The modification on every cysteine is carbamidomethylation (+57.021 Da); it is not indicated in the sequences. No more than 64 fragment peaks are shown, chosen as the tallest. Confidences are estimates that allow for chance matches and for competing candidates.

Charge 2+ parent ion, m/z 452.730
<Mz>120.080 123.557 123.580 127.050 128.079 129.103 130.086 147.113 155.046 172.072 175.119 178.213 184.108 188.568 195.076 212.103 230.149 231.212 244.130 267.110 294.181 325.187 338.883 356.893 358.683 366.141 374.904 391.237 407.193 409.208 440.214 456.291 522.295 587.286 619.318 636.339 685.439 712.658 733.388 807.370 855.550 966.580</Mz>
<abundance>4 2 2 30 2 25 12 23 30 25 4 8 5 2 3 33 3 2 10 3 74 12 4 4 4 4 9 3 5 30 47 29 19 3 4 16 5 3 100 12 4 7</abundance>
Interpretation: GNPNIN[Deamidated]FK
Chance of being right: 0.99
Alternatives: none
Molecular formula: C40H61N11O13
Share of listed intensity explained: 74%
Bond coverage: 6 of 7
Neutral mass: 903.445 Da
Fragment assignments: 733.388 -> y6, 294.181 -> y2, 440.214 -> PNIN[Deamidated] internal, 212.103 -> NP internal, 155.046 -> b2-NH3, 409.208 -> y3, 129.103 -> y1-H2O, 172.072 -> b2, 147.113 -> y1, 522.295 -> y4, 636.339 -> y5, 130.086 -> y1-NH3, 325.187 -> PNI internal, 184.108 -> NP-CO internal, 120.080 -> imm F, 366.141 -> b4-NH3, 358.683 -> y6-NH3^2, 587.286 -> PNIN[Deamidated]F internal

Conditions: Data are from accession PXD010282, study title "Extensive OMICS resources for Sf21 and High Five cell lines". Species listed for the study: Spodoptera frugiperda and Trichoplusia ni. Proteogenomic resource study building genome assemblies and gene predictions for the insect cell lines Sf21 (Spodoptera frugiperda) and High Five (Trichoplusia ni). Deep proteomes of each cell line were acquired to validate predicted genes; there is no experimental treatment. Experimental condition: strain: High Five; material: cells; extract: tryptic peptides, high pH reversed-phase prefractionated; method: MaxQuant Andromeda peak list, HCD FTMS. Protease for the digest: trypsin. Fragment peaks have been charge-reduced to 1+ wherever their charge could be determined.